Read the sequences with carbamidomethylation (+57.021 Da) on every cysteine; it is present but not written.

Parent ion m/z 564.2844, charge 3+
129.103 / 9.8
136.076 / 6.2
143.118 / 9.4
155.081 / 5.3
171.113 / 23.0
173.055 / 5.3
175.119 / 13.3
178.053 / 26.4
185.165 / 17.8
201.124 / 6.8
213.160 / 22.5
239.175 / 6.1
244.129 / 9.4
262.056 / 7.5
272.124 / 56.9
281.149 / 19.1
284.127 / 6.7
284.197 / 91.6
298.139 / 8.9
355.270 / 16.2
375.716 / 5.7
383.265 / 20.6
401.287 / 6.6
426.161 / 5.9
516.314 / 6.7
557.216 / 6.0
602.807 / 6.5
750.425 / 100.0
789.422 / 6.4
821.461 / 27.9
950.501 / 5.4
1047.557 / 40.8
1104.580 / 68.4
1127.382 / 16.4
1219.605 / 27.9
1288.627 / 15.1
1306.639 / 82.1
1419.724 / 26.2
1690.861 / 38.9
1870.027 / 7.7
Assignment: GDVISDGPEAPHDILR (near certain)
Modifications: none
Chemical formula: C72H115N21O26
Calculated mass: 1689.8322 Da
Mass error: -0.5 ppm
Cleavages seen: 12 of 15
Protein match: DNA-directed RNA polymerase subunit beta' (rpoC, P0A8T8)
Organism: Escherichia coli
Order taken from the database: G1-D2, P11-H12
Interpreted peaks:
129.103 / 9.8 = unknown
136.076 / 6.2 = unknown
143.118 / 9.4 = unknown
155.081 / 5.3 = internal-GP
171.113 / 23.0 = unknown
173.055 / 5.3 = b2
175.119 / 13.3 = y1
178.053 / 26.4 = unknown
185.165 / 17.8 = internal-VI-CO
201.124 / 6.8 = internal-IS
213.160 / 22.5 = internal-VI
239.175 / 6.1 = unknown
244.129 / 9.4 = a3
262.056 / 7.5 = unknown
272.124 / 56.9 = b3
281.149 / 19.1 = unknown
284.127 / 6.7 = unknown
284.197 / 91.6 = unknown
298.139 / 8.9 = internal-PEA
355.270 / 16.2 = unknown
375.716 / 5.7 = y6²⁺
383.265 / 20.6 = unknown
401.287 / 6.6 = y3
426.161 / 5.9 = unknown
516.314 / 6.7 = y4
557.216 / 6.0 = unknown
602.807 / 6.5 = unknown
750.425 / 100.0 = y6
789.422 / 6.4 = unknown
821.461 / 27.9 = y7
950.501 / 5.4 = y8
1047.557 / 40.8 = y9
1104.580 / 68.4 = y10
1127.382 / 16.4 = unknown
1219.605 / 27.9 = y11
1288.627 / 15.1 = y12-H2O
1306.639 / 82.1 = y12
1419.724 / 26.2 = y13
1690.861 / 38.9 = unknown
1870.027 / 7.7 = unknown

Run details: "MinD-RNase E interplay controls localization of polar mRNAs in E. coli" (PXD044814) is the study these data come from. Sampled organism(s): Escherichia coli. The sample: strain: chi1488 (minicell-producing); material: minicells (cell poles); extract: anti-GFP pull-down of MS2-GFP-bound RNA, on-bead tryptic digest. The enzyme used for digestion was trypsin. The spectra were recorded on Q Exactive Plus. Note that fragments of known charge are reported as if singly charged.